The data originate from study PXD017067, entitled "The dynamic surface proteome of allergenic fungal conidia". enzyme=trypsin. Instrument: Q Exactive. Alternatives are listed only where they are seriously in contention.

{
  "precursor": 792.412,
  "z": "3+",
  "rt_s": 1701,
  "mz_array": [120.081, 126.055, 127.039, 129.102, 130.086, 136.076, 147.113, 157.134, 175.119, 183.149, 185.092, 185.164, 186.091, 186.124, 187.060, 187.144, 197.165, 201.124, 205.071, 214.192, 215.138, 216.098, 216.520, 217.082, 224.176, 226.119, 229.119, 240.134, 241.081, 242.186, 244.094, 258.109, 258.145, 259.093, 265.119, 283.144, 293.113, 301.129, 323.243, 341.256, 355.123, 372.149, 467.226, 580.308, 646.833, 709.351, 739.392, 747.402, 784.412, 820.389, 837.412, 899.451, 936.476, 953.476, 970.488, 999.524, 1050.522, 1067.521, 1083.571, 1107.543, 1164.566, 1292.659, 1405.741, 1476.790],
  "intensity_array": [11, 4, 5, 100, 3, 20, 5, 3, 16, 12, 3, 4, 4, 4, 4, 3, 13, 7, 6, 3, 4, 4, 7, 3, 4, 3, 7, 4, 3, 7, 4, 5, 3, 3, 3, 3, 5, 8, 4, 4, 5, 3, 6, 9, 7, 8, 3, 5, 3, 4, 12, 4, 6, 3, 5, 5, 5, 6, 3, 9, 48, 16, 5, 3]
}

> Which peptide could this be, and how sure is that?
KIVEENADALKGGNVQELYER
Assignment confidence: 0.99

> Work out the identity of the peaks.
imm(Y) (136.076), y1 (175.119), internal KG (186.124), internal VE-CO (201.124), a2 (214.192), internal EN-CO (216.098), b2-H2O (224.176), internal VE (229.119), internal EE-H2O (241.081), b2 (242.186), internal EN (244.094), internal QE (258.109), internal EE (259.093), internal YE-CO (265.119), internal YE (293.113), b3-H2O (323.243), b3 (341.256), internal NADA (372.149), y3 (467.226), y4 (580.308), y11(2+) (646.833), y5 (709.351), b7 (784.412), y6-NH3 (820.389), y6 (837.412), b8 (899.451), y7 (936.476), y17(2+) (953.476), b9 (970.488), y8 (1050.522), y19(2+) (1067.521), b10 (1083.571), y9 (1107.543), y10 (1164.566), y11 (1292.659), y12 (1405.741), y13 (1476.790)

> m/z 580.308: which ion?
m/z 580.308, ion y4, the last 4 residues (LYER), charge 1+.

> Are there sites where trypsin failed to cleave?
2: after K1 and K11.